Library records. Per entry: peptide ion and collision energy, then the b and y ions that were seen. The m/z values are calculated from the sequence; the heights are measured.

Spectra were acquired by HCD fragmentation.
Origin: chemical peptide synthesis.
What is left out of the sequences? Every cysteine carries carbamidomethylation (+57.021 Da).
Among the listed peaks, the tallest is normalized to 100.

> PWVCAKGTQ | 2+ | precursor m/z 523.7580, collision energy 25
m/z 147.076 intensité 16 y1
m/z 248.124 intensité 3 y2
m/z 284.139 intensité 84 b2
m/z 305.146 intensité 3 y3
m/z 382.192 intensité 2 y7^2
m/z 383.208 intensité 19 b3
m/z 433.241 intensité 8 y4
m/z 450.723 intensité 5 b8^2
m/z 475.232 intensité 12 y8^2
m/z 504.278 intensité 11 y5
m/z 543.238 intensité 5 b4
m/z 614.276 intensité 4 b5
m/z 664.308 intensité 52 y6
m/z 742.370 intensité 5 b6
m/z 763.377 intensité 100 y7
m/z 799.392 intensité 3 b7
m/z 900.440 intensité 11 b8
m/z 949.456 intensité 23 y8

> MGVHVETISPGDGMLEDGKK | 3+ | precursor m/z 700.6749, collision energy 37
m/z 147.113 intensité 100 y1
m/z 332.229 intensité 22 y3
m/z 425.197 intensité 49 b4
m/z 447.256 intensité 25 y4
m/z 524.265 intensité 51 b5
m/z 573.777 intensité 52 y11^2
m/z 576.299 intensité 26 y5
m/z 653.308 intensité 30 b6
m/z 689.383 intensité 50 y6
m/z 754.355 intensité 50 b7
m/z 877.445 intensité 53 y8
m/z 992.472 intensité 19 y9
m/z 1049.493 intensité 63 y10
m/z 1146.546 intensité 46 y11

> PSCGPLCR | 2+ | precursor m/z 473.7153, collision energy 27
m/z 175.119 intensité 5 y1
m/z 185.092 intensité 32 b2
m/z 273.147 intensité 2 y4^2
m/z 301.658 intensité 1 y5^2
m/z 335.150 intensité 5 y2
m/z 345.123 intensité 8 b3
m/z 381.673 intensité 19 y6^2
m/z 402.144 intensité 5 b4
m/z 425.189 intensité 8 y7^2
m/z 448.234 intensité 2 y3
m/z 499.197 intensité 1 b5
m/z 545.286 intensité 25 y4
m/z 602.308 intensité 61 y5
m/z 612.281 intensité 2 b6
m/z 762.339 intensité 82 y6
m/z 772.312 intensité 2 b7
m/z 849.371 intensité 100 y7

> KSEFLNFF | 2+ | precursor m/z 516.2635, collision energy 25
m/z 166.086 intensité 100 y1
m/z 216.134 intensité 3 b2
m/z 303.168 intensité 5 b5^2
m/z 313.155 intensité 50 y2
m/z 345.177 intensité 9 b3
m/z 360.190 intensité 7 b6^2
m/z 427.198 intensité 6 y3
m/z 433.724 intensité 8 b7^2
m/z 492.245 intensité 27 b4
m/z 540.282 intensité 2 y4
m/z 605.329 intensité 36 b5
m/z 687.350 intensité 1 y5
m/z 719.372 intensité 70 b6
m/z 866.441 intensité 54 b7

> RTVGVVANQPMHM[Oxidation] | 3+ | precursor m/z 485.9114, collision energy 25
m/z 166.053 intensité 7 y1
m/z 257.161 intensité 3 b5^2
m/z 258.156 intensité 1 b2
m/z 266.106 intensité 15 y4^2
m/z 303.112 intensité 17 y2
m/z 306.695 intensité 13 b6^2
m/z 330.136 intensité 1 y5^2
m/z 342.214 intensité 11 b7^2
m/z 357.224 intensité 1 b3
m/z 387.157 intensité 5 y6^2
m/z 399.235 intensité 10 b8^2
m/z 414.246 intensité 16 b4
m/z 422.676 intensité 3 y7^2
m/z 434.153 intensité 6 y3
m/z 463.264 intensité 16 b9^2
m/z 472.210 intensité 2 y8^2
m/z 513.314 intensité 100 b5
m/z 531.205 intensité 84 y4
m/z 550.255 intensité 1 y10^2
m/z 612.383 intensité 70 b6
m/z 659.264 intensité 4 y5
m/z 683.420 intensité 31 b7
m/z 773.307 intensité 15 y6
m/z 797.463 intensité 10 b8
m/z 844.344 intensité 11 y7
m/z 925.521 intensité 5 b9
m/z 943.412 intensité 1 y8

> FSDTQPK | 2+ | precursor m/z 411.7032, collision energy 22
m/z 147.113 intensité 3 y1
m/z 235.108 intensité 34 b2
m/z 244.166 intensité 18 y2
m/z 338.169 intensité 1 y6^2
m/z 350.135 intensité 3 b3
m/z 372.224 intensité 2 y3
m/z 451.182 intensité 1 b4
m/z 473.272 intensité 15 y4
m/z 579.241 intensité 2 b5
m/z 588.299 intensité 86 y5
m/z 675.331 intensité 100 y6

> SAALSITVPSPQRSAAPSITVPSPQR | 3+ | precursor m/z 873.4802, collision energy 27
m/z 159.076 intensité 4 b2
m/z 175.119 intensité 4 y1
m/z 230.114 intensité 13 b3
m/z 343.198 intensité 5 b4
m/z 430.230 intensité 5 b5
m/z 541.304 intensité 3 y10^2
m/z 543.314 intensité 2 b6
m/z 584.315 intensité 16 y5
m/z 612.341 intensité 3 y12^2
m/z 644.361 intensité 2 b7
m/z 683.383 intensité 2 y6
m/z 743.430 intensité 2 b8
m/z 784.431 intensité 6 y7
m/z 846.463 intensité 2 y16^2
m/z 938.505 intensité 100 y18^2
m/z 988.040 intensité 13 y19^2
m/z 1038.563 intensité 45 y20^2
m/z 1081.600 intensité 10 y10
m/z 1095.105 intensité 13 y21^2
m/z 1138.621 intensité 18 y22^2
m/z 1152.626 intensité 2 b12
m/z 1152.637 intensité 2 y11
m/z 1195.164 intensité 2 y23^2
m/z 1537.833 intensité 4 b16